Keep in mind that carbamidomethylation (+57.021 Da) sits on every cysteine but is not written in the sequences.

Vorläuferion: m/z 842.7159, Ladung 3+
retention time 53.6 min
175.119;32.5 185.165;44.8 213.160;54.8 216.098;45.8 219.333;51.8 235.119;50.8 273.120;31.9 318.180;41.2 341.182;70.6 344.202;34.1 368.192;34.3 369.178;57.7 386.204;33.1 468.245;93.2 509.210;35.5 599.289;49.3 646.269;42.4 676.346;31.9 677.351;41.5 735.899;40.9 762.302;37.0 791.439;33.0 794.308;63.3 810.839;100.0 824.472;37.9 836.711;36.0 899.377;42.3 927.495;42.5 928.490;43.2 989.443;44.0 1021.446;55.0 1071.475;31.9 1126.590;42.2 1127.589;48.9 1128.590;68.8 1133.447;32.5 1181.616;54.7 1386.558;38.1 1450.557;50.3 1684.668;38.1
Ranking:
* QSGLVMLLPHGMEGM[Oxidation]GPEHSSCR [confident, 98%]
Elemental formula: C103H168N32O34S4
Calculated mass: 2525.1284 Da
Error: -1.0 ppm
Bonds covered: 12 of 22
Organism: Drosophila melanogaster
Measured neutral mass: 2525.126 Da
Assignments:
175.119;32.5(y1) 185.165;44.8(LV-CO internal) 213.160;54.8(LV internal) 216.098;45.8(b2) 219.333;51.8(none) 235.119;50.8(PH internal) 273.120;31.9(b3) 318.180;41.2(none) 341.182;70.6(none) 344.202;34.1(LVM internal) 368.192;34.3(b4-H2O) 369.178;57.7(b4-NH3) 386.204;33.1(b4) 468.245;93.2(b5-NH3) 509.210;35.5(y4) 599.289;49.3(b6-NH3) 646.269;42.4(y5) 676.346;31.9(none) 677.351;41.5(none) 735.899;40.9(none) 762.302;37.0(none) 791.439;33.0(none) 794.308;63.3(y14++) 810.839;100.0(none) 824.472;37.9(b8-H2O) 836.711;36.0(prec-H2O+++) 899.377;42.3(y16++) 927.495;42.5(none) 928.490;43.2(none) 989.443;44.0(y18-CH4SO++) 1021.446;55.0(y18++) 1071.475;31.9(none) 1126.590;42.2(none) 1127.589;48.9(none) 1128.590;68.8(none) 1133.447;32.5(y10) 1181.616;54.7(none) 1386.558;38.1(y13-CH4SO) 1450.557;50.3(y13) 1684.668;38.1(y15)

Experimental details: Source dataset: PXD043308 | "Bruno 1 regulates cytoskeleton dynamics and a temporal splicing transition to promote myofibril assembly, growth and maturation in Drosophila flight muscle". Source species: Drosophila melanogaster. Recorded for this sample: material: flight muscle. The proteins had been digested by trypsin. Measured on Q Exactive HF (HCD).